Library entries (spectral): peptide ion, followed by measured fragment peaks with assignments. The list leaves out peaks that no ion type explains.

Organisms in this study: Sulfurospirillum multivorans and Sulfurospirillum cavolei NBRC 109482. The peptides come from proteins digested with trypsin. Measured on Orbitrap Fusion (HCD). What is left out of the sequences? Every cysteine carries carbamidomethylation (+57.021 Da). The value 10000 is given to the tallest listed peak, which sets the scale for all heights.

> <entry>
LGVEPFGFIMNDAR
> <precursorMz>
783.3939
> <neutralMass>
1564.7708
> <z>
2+
       m/z       Int. assignment
   120.081       2318      imm F
   129.102       2101  int GV-CO
   157.097        724     int GV
   171.113       1024        b2+
   175.119       1033        y1+
   201.123        873  int VE-CO
   229.118       1001     int VE
   246.156       2362        y2+
   270.181       2319        b3+
   286.140        864    int GVE
   371.229       1064        a4+
   399.224       1017        b4+
   584.285       2288      y10++
   606.267       1895        y5+
   719.351       2148        y6+
   866.420        997        y7+
   923.441       3235        y8+
  1070.509       1598        y9+
  1167.562      10000       y10+
  1296.607        888       y11+
Match probability: 0.99

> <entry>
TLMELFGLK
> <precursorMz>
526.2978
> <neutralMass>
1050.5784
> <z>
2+
       m/z       Int. assignment
   104.053        230      imm M
   120.081        624      imm F
   129.102        735    y1-H2O+
   130.086        302    y1-NH3+
   147.113        624        y1+
   187.144      10000        a2+
   215.139       2225        b2+
   217.137        444  int LM-CO
   233.095        207  int ME-CO
   245.132        279     int LM
   260.197        277        y2+
   261.090        537     int ME
   317.218        958        y3+
   318.181        234        a3+
   374.174        457    int LME
   419.230        155       y7++
   447.224        205   int ELFG
   464.287        957        y4+
   577.371       1053        y5+
   688.403        194    y6-H2O+
   706.414       1919        y6+
   837.455       6562        y7+
   950.539        392        y8+
Match probability: 0.99

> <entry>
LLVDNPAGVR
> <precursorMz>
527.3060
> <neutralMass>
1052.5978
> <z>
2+
       m/z       Int. assignment
   175.119        663        y1+
   185.165        583  int LV-CO
   199.181       6831        a2+
   213.160        286     int LV
   215.103        347     int VD
   227.175       4680        b2+
   250.153        248       y5++
   326.244        210        b3+
   328.187        202    int LVD
   329.146        359    int VDN
   331.209        409        y3+
   402.246        315        y4+
   441.271        192        b4+
   482.273        245    y5-NH3+
   499.299       3618        y5+
   596.316        185    y6-NH3+
   613.342       3945        y6+
   728.370       6309        y7+
   809.429        158    y8-H2O+
   827.438      10000        y8+
   940.523       1146        y9+
Match probability: 0.99

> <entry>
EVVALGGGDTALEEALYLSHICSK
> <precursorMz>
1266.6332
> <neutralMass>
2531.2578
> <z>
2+
       m/z       Int. assignment
   129.102       1274    y1-H2O+
   201.123       2569        a2+
   229.118       5954        b2+
   310.176       4552    b3-H2O+
   328.186       5999        b3+
   371.229       1170        a4+
   381.213       3206    b4-H2O+
   394.175       5881        y3+
   399.224      10000        b4+
   484.313       1393        a5+
   494.297       1116    b5-H2O+
   507.260       2808        y4+
   512.308       2268        b5+
   644.319       3864        y5+
   731.351       7896        y6+
   844.435       5621        y7+
   952.472       1238   b11-H2O+
   970.486       1134       b11+
  1007.499       6475        y8+
  1010.986       2797      y19++
  1067.528       3710      y20++
  1103.046       2675      y21++
  1120.581       2450        y9+
  1152.583       1844      y22++
  1191.620       3288       y10+
  1257.632       2871 prec-H2O++
  1320.661       2531       y11+
  1449.704       3193       y12+
  1562.786       2592       y13+
  1633.823       1358       y14+
  1734.872       1003       y15+
  1963.931       1089       y18+
Match probability: 0.99

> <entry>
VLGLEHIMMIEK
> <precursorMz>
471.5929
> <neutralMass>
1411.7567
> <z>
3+
       m/z       Int. assignment
   110.071       1696      imm H
   129.102       3474    y1-H2O+
   130.086       2676    y1-NH3+
   143.118       2568  int LG-CO
   147.113       4207        y1+
   171.113       1652     int LG
   185.165      10000        a2+
   213.160       2111        b2+
   258.145       3115    y2-H2O+
   267.109       1137     int EH
   276.155       2676        y2+
   389.240       1225        y3+
   437.214       2018   int GLEH
   451.235       3115       y7++
   506.752       1332   y8-H2O++
   515.757       1048       y8++
   520.280       1366        y4+
   600.810       6704      y10++
   651.321       3276        y5+
   657.352       2949      y11++
   764.405       3040        y6+
   901.464       2448        y7+
  1030.506       1271        y8+
Match probability: 0.99

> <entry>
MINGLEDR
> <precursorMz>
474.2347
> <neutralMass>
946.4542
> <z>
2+
       m/z       Int. assignment
   175.119       1663        y1+
   217.137       9053        a2+
   228.134        241     int IN
   245.132       1034        b2+
   285.156        341    int ING
   290.146        901        y2+
   419.189        757        y3+
   532.273        389        y4+
   589.295       2245        y5+
   685.328        188    y6-H2O+
   686.311       1990    y6-NH3+
   703.338      10000        y6+
   799.396        396    y7-NH3+
   816.422       1562        y7+
Match probability: 0.99